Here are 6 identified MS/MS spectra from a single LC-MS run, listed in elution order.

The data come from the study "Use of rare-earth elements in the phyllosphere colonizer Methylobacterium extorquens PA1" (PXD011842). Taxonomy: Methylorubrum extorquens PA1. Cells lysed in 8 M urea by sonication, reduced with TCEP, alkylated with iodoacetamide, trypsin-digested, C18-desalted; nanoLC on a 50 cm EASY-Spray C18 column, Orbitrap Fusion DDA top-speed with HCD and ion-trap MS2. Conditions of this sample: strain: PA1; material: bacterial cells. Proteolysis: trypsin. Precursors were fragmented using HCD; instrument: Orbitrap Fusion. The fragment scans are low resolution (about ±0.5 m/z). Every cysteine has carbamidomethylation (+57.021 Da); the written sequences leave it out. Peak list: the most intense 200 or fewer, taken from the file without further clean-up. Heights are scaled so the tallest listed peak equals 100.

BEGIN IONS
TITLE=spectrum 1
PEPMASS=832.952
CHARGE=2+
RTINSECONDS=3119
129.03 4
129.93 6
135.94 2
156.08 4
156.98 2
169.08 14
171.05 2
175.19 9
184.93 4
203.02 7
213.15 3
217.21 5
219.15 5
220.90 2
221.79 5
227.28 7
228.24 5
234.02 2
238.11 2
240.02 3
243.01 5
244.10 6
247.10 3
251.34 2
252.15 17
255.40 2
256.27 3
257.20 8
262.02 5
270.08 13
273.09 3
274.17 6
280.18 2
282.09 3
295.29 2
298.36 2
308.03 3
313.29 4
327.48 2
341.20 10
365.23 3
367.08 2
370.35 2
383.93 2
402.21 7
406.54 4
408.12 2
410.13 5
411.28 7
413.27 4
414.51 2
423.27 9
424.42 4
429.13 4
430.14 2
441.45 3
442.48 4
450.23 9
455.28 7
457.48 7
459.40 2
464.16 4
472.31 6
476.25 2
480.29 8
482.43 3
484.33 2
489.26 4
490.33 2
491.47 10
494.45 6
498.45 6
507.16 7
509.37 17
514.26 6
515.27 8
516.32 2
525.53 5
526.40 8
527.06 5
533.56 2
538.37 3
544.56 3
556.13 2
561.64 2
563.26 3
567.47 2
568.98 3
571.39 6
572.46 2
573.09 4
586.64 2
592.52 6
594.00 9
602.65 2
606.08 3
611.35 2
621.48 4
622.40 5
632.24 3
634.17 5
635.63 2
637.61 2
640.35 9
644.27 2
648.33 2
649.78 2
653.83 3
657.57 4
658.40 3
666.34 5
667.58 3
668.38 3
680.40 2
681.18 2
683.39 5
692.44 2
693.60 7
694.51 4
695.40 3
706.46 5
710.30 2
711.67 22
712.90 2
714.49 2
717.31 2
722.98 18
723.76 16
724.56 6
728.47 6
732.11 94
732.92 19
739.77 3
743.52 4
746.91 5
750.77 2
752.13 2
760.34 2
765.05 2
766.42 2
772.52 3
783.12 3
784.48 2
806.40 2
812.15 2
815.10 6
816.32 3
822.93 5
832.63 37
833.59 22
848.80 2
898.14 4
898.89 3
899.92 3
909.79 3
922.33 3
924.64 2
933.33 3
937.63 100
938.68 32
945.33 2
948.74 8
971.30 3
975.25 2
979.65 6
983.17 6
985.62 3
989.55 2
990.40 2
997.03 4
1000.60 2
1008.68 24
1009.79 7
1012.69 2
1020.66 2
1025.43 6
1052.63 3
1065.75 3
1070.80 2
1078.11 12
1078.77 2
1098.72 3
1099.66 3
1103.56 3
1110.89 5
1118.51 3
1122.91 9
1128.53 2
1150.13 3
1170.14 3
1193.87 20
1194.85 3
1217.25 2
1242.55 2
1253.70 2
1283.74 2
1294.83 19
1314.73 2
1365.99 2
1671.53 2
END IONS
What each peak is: 711.67 y6, 937.63 y8 +PE, 1008.68 y9 +A, 1122.91 y10 +N, 1193.87 y11 +A, 1294.83 y12 +T, 732.11 y14^2 +PA, 472.31 b5, 728.47 b8 +ANA, 256.27 y2-H2O, 257.20 y2-NH3, 498.45 y4-NH3, 722.98 y14-H2O^2, 640.35 b7-NH3, 175.19 y1 or a2, 515.27 y4 or a6, 938.68 y8 isotope, 1009.79 y9 isotope, 1194.85 y11 isotope
Likeliest peptide: TTPATANAPEPVLQVR
Assignment confidence: very high, 99%
Other possibilities: nothing close
Protein: N-acetyltransferase (KEC54_24145, A0A2N9AK56)

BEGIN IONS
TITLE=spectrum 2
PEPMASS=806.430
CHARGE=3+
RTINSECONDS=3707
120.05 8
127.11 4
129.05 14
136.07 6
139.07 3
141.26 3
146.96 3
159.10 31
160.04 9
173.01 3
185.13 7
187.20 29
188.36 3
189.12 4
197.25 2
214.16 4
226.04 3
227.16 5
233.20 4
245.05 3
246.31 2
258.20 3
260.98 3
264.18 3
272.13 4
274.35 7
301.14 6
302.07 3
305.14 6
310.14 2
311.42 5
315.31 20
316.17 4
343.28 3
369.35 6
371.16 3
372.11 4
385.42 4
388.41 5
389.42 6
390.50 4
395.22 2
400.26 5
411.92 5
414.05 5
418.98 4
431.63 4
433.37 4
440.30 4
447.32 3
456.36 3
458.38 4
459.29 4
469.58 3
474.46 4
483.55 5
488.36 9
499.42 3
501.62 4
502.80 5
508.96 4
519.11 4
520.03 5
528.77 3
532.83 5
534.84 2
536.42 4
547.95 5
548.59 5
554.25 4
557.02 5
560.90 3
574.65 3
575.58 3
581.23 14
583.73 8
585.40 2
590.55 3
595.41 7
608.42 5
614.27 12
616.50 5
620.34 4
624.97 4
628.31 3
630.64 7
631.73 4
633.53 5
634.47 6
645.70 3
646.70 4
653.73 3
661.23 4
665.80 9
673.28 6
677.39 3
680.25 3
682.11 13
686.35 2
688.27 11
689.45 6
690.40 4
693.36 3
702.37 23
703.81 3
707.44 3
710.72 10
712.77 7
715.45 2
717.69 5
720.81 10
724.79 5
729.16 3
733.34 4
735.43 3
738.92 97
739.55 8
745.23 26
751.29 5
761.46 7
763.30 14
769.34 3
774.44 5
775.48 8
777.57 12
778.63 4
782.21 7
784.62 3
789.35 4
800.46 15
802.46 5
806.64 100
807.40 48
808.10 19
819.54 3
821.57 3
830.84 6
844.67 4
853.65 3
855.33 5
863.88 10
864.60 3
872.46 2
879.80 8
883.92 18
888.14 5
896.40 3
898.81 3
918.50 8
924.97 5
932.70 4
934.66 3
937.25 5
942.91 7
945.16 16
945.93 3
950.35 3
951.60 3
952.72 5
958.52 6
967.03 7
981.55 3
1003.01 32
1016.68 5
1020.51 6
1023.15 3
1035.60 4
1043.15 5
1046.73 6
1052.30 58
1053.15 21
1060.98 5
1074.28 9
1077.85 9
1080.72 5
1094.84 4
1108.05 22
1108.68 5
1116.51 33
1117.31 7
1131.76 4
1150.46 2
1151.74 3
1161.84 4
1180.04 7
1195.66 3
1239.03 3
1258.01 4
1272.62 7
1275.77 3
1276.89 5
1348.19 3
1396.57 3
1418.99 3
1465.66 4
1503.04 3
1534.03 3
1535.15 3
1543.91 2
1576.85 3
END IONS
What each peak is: 272.13 y2 +PR, 1016.68 y9, 581.23 y11^2 +GS, 702.37 y13^2 +KD, 945.16 y18^2, 1003.01 y19^2 +D, 1052.30 y20^2 +V, 1116.51 y21^2 +Q, 777.57 y22^3 +V, 187.20 b2 +SV, 315.31 b3 +Q, 720.81 b15-H2O^2, 159.10 a2, 800.46 prec-H2O^3, 120.05 immonium F
Likeliest peptide: SVQVDDSAIVKDGSGEGKFLLPR
Assignment confidence: high, 90%
Other possibilities: nothing close
Protein: Maltokinase (treS, A0A1S1P8L9)

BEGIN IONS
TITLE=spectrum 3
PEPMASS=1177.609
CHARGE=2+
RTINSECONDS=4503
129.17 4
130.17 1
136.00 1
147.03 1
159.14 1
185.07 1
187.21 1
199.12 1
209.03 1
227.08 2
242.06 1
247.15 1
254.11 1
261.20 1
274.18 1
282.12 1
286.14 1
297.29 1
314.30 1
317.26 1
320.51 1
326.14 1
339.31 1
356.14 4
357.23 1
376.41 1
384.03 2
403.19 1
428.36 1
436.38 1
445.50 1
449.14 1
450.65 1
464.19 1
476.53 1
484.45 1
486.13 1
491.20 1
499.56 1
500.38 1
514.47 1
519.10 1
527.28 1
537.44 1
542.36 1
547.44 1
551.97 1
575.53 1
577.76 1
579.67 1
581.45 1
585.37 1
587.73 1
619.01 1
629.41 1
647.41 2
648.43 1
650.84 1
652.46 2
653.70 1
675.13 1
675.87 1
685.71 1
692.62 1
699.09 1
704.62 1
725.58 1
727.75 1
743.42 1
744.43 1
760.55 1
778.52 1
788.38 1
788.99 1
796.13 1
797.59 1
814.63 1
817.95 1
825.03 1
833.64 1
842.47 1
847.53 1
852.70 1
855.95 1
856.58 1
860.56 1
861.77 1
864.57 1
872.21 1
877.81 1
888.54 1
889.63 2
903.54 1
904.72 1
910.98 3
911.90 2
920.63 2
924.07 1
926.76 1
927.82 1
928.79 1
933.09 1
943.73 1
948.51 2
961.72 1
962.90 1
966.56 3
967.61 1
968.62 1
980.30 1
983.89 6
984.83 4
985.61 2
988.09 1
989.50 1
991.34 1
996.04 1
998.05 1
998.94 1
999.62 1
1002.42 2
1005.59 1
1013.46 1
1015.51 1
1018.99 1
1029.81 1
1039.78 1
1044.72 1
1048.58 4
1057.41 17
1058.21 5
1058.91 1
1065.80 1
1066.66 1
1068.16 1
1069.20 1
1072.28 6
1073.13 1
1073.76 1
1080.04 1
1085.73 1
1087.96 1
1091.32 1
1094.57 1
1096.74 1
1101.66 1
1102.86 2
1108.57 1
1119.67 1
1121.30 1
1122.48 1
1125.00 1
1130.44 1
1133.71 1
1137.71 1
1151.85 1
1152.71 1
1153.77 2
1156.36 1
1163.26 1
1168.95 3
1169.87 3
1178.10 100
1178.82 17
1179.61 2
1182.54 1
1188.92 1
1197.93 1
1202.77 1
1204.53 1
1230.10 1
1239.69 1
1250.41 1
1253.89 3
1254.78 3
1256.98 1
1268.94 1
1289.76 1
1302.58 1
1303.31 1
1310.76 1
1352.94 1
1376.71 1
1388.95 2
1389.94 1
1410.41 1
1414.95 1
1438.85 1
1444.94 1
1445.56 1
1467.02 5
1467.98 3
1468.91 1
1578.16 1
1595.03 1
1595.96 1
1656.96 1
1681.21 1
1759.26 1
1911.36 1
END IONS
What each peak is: 317.26 y3 +GIK, 652.46 y6 +GMF, 966.56 y9 +SNL, 1065.80 y10 +V, 1152.71 y11 +S, 1253.89 y12 +T, 1352.94 y13 +V, 1467.02 y15 +GG, 1595.03 y16 +Q, 1057.41 y20^2, 339.31 b3 +LKP, 760.55 b6 +EEY, 888.54 b7 +Q, 1002.42 b9 +GG, 1101.66 b10 +V, 1202.77 b11 +T, 1289.76 b12 +S, 1388.95 b13 +V, 129.17 y1-H2O, 948.51 y9-H2O, 743.42 b6-NH3, 860.56 a7, 1073.76 a10, 1168.95 prec-H2O^2, 967.61 y9 isotope, 1254.78 y12 isotope, 1389.94 b13 isotope, 1467.98 y15 isotope
Likeliest peptide: LKPEEYQGGVTSVSNLGMFGIK
Assignment confidence: very high, 99%
Other possibilities: nothing close

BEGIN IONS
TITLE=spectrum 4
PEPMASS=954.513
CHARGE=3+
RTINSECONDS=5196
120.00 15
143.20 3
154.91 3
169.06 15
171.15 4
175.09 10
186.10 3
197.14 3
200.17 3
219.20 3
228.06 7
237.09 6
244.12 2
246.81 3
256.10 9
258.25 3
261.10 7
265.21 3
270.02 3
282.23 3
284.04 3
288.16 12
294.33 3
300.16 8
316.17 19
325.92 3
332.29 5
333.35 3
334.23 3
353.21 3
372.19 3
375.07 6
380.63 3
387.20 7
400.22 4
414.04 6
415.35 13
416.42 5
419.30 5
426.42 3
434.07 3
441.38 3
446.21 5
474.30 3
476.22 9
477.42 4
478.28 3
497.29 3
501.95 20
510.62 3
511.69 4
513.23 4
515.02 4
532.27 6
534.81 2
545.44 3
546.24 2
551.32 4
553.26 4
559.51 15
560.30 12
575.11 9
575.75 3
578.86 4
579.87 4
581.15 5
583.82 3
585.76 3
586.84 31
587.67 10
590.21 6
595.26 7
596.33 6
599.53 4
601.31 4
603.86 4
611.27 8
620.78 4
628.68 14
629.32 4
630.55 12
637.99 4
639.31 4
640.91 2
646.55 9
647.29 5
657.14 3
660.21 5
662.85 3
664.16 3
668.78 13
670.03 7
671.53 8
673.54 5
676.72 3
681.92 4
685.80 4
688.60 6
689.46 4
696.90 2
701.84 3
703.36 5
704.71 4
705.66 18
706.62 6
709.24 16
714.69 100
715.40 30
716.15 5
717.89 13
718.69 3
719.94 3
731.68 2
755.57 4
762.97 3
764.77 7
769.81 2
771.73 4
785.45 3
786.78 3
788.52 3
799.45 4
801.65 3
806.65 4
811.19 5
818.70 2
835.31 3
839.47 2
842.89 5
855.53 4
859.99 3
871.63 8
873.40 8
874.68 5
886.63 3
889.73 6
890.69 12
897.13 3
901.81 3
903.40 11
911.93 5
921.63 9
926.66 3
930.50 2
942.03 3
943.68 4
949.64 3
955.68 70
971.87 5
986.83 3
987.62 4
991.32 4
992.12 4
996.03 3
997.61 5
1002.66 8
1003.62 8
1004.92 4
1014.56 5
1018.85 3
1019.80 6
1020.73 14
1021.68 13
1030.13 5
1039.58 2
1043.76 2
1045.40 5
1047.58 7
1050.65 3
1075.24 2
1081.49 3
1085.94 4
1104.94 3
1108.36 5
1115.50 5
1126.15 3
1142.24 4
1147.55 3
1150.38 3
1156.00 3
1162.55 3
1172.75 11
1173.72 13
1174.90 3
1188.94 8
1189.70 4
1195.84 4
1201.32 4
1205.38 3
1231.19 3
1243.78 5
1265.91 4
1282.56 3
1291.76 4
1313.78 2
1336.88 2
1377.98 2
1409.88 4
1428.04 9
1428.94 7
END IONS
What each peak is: 175.09 y1 +R, 476.22 y4 +TSL, 688.60 y6 +LV, 1172.75 y11, 586.84 y11^2, 1428.04 y14 +PGT, 714.69 y14^2, 921.63 y18^2, 171.15 b2 +AV, 545.44 b5 +FKV, 646.55 b6 +T, 788.52 b8 +AA, 889.73 b9 +T, 1020.73 b10 +M, 559.51 b11^2 +P, 1188.94 b12 +A, 668.78 b13^2 +F, 717.89 b14^2 +V, 705.66 y14-H2O^2, 709.24 b14-H2O^2, 288.16 y2 or y5^2, 873.40 y17^2 or y8, 120.00 immonium F, 1428.94 y14 isotope
Likeliest peptide: AVFKVTAATMPAFVPGTPSDGQLVTSLR
Assignment confidence: very high, 99%
Other possibilities: nothing close

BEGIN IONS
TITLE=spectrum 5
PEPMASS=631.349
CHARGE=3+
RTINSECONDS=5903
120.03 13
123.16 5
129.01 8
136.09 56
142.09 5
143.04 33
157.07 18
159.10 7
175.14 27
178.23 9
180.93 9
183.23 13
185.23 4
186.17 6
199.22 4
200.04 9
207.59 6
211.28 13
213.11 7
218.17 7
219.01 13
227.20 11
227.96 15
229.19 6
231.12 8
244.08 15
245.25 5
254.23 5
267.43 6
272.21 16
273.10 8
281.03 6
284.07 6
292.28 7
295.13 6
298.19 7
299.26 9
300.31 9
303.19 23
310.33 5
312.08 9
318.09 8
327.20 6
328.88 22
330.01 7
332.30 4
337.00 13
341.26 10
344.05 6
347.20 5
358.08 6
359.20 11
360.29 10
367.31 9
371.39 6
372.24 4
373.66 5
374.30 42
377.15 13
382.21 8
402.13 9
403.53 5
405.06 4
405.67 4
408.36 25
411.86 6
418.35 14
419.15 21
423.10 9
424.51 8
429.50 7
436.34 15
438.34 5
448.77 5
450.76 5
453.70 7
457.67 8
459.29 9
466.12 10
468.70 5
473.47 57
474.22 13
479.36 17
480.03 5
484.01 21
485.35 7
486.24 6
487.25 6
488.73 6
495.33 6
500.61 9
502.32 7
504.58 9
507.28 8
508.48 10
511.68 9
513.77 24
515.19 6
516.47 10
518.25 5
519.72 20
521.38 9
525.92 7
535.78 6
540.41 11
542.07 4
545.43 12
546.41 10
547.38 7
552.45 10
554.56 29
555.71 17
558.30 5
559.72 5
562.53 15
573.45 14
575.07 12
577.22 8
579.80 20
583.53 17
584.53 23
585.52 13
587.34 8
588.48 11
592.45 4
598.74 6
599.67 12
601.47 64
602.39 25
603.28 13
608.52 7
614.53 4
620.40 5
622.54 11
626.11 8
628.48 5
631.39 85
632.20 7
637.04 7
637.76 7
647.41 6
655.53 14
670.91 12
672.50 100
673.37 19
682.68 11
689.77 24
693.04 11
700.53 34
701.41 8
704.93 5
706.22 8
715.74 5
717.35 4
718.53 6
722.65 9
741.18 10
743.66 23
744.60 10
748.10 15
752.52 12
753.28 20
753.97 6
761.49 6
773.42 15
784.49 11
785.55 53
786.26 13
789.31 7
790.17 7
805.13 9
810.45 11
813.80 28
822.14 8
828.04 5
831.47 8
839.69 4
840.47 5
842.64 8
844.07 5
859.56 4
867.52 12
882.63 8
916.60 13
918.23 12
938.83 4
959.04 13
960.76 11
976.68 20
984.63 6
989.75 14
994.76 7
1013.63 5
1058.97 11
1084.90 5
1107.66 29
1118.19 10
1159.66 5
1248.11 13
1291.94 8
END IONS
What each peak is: 175.14 y1 +R, 303.19 y2 +Q, 374.30 y3 +A, 473.47 y4 +V, 601.47 y5 +Q, 672.50 y6 +A, 785.55 y7 +L, 916.60 y8 +M, 540.41 y9^2 +Y, 231.12 b2 +ET, 587.34 b5 +DKL, 700.53 b6 +L, 976.68 b8 +IY, 1107.66 b9 +M, 554.56 b9^2, 859.56 b15^2, 136.09 immonium Y, 602.39 y5 isotope, 673.37 y6 isotope, 701.41 b6 isotope
Likeliest peptide: ETDKLLIYMLAQVAQR
Assignment confidence: very high, 99%
Other possibilities: nothing close
Protein: Urease subunit gamma (KEC54_07345, A0AAX3WIN9)

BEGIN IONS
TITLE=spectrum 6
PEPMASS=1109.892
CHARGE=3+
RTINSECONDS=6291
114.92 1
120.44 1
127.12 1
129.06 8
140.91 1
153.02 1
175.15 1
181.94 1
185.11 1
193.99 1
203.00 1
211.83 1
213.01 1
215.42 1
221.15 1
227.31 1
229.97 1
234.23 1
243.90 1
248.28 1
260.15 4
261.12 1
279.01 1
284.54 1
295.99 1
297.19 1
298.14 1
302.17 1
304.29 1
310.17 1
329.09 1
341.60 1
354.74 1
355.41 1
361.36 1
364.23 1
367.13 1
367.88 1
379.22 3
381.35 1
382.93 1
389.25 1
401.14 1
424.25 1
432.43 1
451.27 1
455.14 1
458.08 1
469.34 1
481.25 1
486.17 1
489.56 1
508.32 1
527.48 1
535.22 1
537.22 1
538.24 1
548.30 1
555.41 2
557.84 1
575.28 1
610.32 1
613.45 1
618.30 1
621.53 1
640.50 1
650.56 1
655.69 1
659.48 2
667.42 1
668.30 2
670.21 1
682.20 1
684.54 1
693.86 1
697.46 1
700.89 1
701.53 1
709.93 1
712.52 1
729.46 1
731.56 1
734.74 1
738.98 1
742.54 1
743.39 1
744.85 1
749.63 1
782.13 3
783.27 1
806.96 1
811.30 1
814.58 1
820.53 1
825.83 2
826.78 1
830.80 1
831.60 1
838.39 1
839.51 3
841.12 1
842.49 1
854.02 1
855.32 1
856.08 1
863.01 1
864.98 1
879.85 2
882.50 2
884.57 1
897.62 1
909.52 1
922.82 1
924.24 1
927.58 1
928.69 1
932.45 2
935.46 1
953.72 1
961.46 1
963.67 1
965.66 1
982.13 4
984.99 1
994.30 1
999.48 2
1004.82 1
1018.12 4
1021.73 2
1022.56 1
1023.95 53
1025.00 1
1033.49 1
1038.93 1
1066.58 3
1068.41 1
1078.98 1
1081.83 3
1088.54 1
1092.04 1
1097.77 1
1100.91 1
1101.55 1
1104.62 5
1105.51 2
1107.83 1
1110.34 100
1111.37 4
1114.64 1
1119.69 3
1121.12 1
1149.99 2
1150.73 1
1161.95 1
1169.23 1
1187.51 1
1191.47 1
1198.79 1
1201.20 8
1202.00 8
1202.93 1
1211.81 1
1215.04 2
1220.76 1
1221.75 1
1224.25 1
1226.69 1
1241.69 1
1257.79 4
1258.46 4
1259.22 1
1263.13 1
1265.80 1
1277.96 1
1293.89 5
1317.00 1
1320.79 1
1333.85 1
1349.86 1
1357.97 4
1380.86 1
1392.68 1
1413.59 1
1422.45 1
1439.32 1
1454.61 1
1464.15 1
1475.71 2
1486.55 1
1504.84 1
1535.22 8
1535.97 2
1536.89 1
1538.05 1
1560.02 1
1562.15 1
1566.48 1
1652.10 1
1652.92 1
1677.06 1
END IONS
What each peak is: 379.22 y3 +GFR, 508.32 y4 +E, 575.28 y10^2, 1119.69 y20^2, 1201.20 y21^2 +Y, 1257.79 y22^2 +I, 1357.97 y24^2 +EA, 1486.55 y26^2 +EQ, 1535.22 y27^2 +P, 1023.95 y27^3, 260.15 b2 +MK
Likeliest peptide: MKPEQEAIYYLVADDVEALKNSAQLEGFR
Assignment confidence: very high, 99%
Other possibilities: nothing close
Protein: Chaperone protein HtpG (htpG, A9W1H7)